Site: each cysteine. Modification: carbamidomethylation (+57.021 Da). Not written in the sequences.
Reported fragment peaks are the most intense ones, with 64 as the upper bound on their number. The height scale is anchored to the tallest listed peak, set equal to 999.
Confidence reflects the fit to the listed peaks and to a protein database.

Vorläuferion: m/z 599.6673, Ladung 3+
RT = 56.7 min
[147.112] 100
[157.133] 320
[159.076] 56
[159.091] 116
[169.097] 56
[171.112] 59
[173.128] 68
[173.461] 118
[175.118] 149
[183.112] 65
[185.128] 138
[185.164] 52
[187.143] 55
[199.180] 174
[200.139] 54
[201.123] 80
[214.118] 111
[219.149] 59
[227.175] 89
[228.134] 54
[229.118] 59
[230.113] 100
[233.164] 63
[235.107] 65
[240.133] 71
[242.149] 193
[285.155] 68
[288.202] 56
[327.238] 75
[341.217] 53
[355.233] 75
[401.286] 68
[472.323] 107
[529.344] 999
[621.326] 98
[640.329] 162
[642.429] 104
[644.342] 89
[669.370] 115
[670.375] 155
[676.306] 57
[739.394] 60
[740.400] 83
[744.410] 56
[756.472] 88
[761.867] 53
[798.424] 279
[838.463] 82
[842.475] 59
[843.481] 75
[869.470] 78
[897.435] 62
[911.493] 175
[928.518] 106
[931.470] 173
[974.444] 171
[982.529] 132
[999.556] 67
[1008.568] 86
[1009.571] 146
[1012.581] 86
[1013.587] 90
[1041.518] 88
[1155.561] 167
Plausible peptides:
  KLLDEAQAGDNIGALLR - 99%
Modified residues: none | Molecular formula: C77H133N23O26 | Calculated mass: 1795.9792 Da | Share of listed intensity explained: 40% | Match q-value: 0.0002 | Precursor neutral mass: 1795.980 Da
Ion assignments:
ion	m/z
y1	175.118
y2	288.202
y3	401.286
y4	472.323
y5	529.344
y6	642.429
y7	756.472
y9	928.518
y10	999.556
b6	670.375
b8	869.470
b10	1041.518
b11	1155.561
y9-NH3	911.493
y10-NH3	982.529
internal IGA	242.149
internal NIG	285.155
internal IGAL	355.233

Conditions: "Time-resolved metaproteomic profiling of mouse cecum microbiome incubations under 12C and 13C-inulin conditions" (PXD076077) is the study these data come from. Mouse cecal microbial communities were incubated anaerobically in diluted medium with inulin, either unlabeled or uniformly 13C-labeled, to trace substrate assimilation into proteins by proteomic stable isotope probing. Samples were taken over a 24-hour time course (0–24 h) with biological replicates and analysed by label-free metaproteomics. Protease for the digest: trypsin. Instrument and fragmentation method: Orbitrap Fusion, HCD.